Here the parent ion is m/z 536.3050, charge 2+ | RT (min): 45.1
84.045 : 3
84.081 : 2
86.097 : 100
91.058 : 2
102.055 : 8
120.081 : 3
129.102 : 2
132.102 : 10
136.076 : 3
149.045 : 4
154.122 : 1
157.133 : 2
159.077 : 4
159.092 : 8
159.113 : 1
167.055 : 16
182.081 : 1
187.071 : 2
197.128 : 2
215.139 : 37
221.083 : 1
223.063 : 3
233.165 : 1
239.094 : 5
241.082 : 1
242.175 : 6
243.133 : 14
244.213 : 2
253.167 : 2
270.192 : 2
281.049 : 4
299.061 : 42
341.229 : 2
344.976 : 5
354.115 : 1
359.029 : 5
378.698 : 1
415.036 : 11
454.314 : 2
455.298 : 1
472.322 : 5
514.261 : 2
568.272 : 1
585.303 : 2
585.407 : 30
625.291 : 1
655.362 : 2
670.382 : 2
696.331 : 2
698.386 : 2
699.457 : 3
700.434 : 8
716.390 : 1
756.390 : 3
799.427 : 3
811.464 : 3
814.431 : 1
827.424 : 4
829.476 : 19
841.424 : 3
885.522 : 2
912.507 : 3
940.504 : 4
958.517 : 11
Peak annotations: {"y1 +L": 132.10, "y4 +RAI": 472.32, "y5 +I": 585.41, "y6 +D": 700.43, "y7 +E": 829.48, "y8 +E": 958.52, "b2 +LE": 243.13, "b6": 756.39, "b6++": 378.70, "b7 +A": 827.42, "b8 +I": 940.50, "y4-H2O": 454.31, "y4-NH3": 455.30, "y7-H2O": 811.46, "a2": 215.14, "a7": 799.43, "a8": 912.51, "int(IR)": 270.19, "int(IRA)": 341.23, "int(EDIR)": 514.26, "immonium E-H2O": 84.05, "immonium L/I": 86.10, "immonium E": 102.06}
Top candidate: LEEDIRAIL
Estimated probability: 98%
Runners-up: nothing close
Modified residues: none; Molecular formula: C47H82N12O16; Monoisotopic mass: 1070.5972 Da; Matched intensity: 63%; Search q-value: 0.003; Organism: Homo sapiens; Precursor neutral mass: 1070.595 Da; Order not fixed by the main ion series: none

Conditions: Species: Homo sapiens. Recorded for this sample: material: kidney tumour tissue; clinical group: renal cell carcinoma; extract: HLA class I immunopeptides (W6/32 immunoprecipitation); fraction: 5. No protease digestion was performed before the peptides were measured. MS instrument: Q Exactive HF.